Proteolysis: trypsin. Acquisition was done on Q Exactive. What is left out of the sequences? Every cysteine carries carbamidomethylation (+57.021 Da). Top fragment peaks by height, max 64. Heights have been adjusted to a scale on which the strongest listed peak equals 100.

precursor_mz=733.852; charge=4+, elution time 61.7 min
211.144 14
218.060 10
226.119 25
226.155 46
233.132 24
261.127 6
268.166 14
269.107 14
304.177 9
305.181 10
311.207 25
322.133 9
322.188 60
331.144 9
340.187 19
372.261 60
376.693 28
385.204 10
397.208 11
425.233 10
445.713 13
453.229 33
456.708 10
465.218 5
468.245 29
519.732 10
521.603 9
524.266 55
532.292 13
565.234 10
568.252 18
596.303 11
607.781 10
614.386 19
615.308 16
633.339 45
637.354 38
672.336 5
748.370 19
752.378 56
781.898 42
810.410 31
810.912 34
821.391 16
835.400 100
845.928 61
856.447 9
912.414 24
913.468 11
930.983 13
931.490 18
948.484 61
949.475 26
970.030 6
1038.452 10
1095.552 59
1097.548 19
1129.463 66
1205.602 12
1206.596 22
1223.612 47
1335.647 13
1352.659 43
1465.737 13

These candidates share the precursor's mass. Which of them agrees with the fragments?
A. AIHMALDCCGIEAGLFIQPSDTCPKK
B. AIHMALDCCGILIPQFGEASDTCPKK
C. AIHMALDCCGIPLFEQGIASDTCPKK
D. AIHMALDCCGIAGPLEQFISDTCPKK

Answer: D
How many b and y ions match? 17 for A, 18 for B, 17 for C and 25 for D.

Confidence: secure
What each peak is:
| m/z | ion |
|---|---|
| 211.14 | internal PL |
| 218.06 | internal CG |
| 226.12 | internal AGP |
| 226.16 | internal PK |
| 268.17 | internal GPL |
| 269.11 | internal HM |
| 304.18 | b3-H2O |
| 322.19 | b3 |
| 331.14 | internal CGI |
| 340.19 | internal PLE |
| 372.26 | y3 |
| 376.69 | b7^2+ |
| 397.21 | internal GPLE |
| 425.23 | a4 |
| 453.23 | b4 |
| 456.71 | b8^2+ |
| 468.25 | internal PLEQ |
| 521.60 | y13^3+ |
| 524.27 | b5 |
| 532.29 | y4 |
| 565.23 | b10^2+ |
| 633.34 | y5 |
| 637.35 | b6 |
| 748.37 | y6 |
| 752.38 | b7 |
| 781.90 | y13^2+ |
| 810.41 | y14^2+ |
| 810.91 | y14^2+ 13C |
| 835.40 | y7 |
| 845.93 | y15^2+ |
| 912.41 | b8 |
| 930.98 | y17^2+ |
| 931.49 | y17^2+ 13C |
| 948.48 | y8 |
| 1095.55 | y9 |
| 1129.46 | b10 |
| 1205.60 | y10-H2O |
| 1206.60 | y10-NH3 |
| 1223.61 | y10 |
| 1352.66 | y11 |
| 1465.74 | y12 |